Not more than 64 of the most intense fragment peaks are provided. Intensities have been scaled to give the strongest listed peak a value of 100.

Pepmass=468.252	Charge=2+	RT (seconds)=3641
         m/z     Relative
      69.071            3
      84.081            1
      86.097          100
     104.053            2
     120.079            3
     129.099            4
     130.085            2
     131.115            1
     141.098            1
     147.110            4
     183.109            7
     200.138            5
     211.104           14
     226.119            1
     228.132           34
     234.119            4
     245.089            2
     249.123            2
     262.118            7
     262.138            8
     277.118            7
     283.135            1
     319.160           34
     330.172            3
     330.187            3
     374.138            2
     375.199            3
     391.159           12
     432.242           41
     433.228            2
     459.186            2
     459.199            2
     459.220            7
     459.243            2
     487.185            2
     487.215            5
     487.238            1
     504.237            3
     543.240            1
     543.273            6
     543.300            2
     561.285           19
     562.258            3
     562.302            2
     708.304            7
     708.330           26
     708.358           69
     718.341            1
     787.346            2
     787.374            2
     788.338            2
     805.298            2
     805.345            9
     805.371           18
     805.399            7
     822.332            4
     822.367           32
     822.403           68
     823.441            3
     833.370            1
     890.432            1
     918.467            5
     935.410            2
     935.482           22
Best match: INFEIGDK
Estimated probability: 99%
Chemical formula: C42H66N10O14
Calculated mass: 934.4760 Da
Cleavages seen: 7 of 7
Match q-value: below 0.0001
Residues the ladder does not order: none
Ion assignments:
| m/z | ion |
|---|---|
| 84.081 | Imm-K-NH3 |
| 86.097 | Imm-L/I |
| 120.079 | Imm-F |
| 129.099 | y1-H2O |
| 130.085 | y1-NH3 |
| 147.110 | y1 |
| 200.138 | a2 |
| 211.104 | b2-NH3 |
| 228.132 | b2 |
| 234.119 | internal NF-CO |
| 249.123 | internal FE-CO |
| 262.118 | internal NF |
| 262.138 | y2 |
| 277.118 | internal FE |
| 319.160 | y3 |
| 375.199 | b3 |
| 391.159 | internal NFE |
| 432.242 | y4 |
| 459.243 | parent-H2O++ |
| 487.215 | b4-NH3 |
| 504.237 | b4 |
| 543.273 | y5-H2O |
| 561.285 | y5 |
| 708.358 | y6 |
| 805.371 | y7-NH3 |
| 822.403 | y7 |
| 935.482 | parent |

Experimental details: Experimental condition: organism: Lactobacillus reuteri; strain: ATCC 23272; material: cell pellet; time: 60 h growth; medium: MRS broth, anaerobic. The peptides come from proteins digested with trypsin. Run on TripleTOF 5600.